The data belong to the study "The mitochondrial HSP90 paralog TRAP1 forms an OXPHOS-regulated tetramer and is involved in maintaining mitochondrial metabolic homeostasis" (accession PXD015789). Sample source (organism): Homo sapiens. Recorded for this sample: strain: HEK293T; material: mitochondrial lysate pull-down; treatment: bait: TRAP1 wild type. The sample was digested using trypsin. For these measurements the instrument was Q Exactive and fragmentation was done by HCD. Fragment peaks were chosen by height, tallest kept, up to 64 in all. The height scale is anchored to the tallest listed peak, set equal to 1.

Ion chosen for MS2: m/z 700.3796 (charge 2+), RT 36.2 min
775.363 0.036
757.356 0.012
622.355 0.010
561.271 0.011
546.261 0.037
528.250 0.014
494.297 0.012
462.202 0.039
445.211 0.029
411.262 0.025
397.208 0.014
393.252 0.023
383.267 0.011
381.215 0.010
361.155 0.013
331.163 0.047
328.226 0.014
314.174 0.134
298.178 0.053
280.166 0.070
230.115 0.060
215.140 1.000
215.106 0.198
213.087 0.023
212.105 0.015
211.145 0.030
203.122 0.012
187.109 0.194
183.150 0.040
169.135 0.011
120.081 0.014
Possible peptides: {"DVVMTQTPLSLPV": "99%"}
PTMs: none | Chemical formula: C62H106N14O20S | Calculated monoisotopic mass: 1398.7429 Da | Precursor error: +1.3 ppm | Backbone bonds with an ion: 7 of 12 | Termini: one end was not made by the enzyme
Peak assignments:
m/z 215.140: y2
m/z 215.106: b2
m/z 187.109: a2
m/z 314.174: b3
m/z 280.166: int. PLS-18
m/z 230.115: int. TQ
m/z 298.178: int. PLS
m/z 331.163: int. TQT
m/z 183.150: int. PL-28
m/z 462.202: int. MTQT
m/z 546.261: b5
m/z 775.363: b7
m/z 211.145: int. PL
m/z 445.211: b4
m/z 411.262: int. PLSL
m/z 212.105: int. TQ-18
m/z 528.250: b5-18
m/z 328.226: y3
m/z 361.155: int. MTQ
m/z 757.356: b7-18